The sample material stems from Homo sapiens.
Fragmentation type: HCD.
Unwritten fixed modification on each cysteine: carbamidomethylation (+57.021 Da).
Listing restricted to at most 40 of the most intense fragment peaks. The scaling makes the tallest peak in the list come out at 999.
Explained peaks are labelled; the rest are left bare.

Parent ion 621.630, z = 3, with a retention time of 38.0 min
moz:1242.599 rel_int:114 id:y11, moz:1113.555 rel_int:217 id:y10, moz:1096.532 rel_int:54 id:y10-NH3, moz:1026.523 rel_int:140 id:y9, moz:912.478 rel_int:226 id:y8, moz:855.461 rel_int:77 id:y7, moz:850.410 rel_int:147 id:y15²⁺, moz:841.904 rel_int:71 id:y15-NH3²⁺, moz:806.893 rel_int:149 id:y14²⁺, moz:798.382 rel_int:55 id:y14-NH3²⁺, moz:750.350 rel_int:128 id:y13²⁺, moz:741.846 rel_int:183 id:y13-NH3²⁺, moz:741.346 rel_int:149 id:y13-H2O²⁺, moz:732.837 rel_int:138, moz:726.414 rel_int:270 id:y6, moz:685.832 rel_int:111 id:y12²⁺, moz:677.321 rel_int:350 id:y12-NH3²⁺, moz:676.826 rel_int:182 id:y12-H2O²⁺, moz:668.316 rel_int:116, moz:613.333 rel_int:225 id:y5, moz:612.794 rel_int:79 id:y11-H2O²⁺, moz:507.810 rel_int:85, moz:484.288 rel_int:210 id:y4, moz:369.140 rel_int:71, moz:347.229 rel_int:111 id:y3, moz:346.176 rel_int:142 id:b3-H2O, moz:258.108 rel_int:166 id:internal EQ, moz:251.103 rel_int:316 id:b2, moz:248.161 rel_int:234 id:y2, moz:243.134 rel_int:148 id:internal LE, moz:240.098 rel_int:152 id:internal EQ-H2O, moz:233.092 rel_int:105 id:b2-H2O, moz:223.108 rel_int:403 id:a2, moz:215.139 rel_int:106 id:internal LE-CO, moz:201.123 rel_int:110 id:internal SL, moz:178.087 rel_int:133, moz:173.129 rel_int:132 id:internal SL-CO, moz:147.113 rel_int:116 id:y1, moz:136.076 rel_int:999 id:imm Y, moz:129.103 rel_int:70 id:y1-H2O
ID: YSLEQESNGEIEHVTK (confidence 0.99)
Mods: none
Intensity explained: 92%
Protein match: Condensin-2 complex subunit D3 (NCAPD3, P42695)
Position in protein: 1395-1410
Organism: Homo sapiens
Measured neutral mass: 1861.868 Da
Stretches of unproven order: none